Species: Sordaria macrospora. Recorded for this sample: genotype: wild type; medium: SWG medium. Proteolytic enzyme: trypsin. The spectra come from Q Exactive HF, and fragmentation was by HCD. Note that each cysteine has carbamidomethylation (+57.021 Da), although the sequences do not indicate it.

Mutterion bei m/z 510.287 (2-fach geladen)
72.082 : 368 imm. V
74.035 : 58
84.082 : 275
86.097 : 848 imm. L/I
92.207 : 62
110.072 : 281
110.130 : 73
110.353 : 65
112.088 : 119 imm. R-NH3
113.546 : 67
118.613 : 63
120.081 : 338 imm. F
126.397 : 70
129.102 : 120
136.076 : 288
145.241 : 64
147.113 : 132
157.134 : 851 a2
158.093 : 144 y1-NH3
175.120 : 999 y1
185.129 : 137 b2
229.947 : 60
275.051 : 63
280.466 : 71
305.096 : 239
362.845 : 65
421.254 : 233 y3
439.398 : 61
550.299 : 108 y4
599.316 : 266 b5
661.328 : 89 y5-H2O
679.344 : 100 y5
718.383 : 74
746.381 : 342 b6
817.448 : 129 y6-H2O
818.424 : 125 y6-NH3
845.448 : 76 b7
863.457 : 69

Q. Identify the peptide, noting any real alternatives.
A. ALREEFVR [99%]

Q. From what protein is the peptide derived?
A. Succinate--CoA ligase [ADP-forming] subunit alpha, mitochondrial (SMACR_03928, A0A8S9A0M0), residues 322 to 329.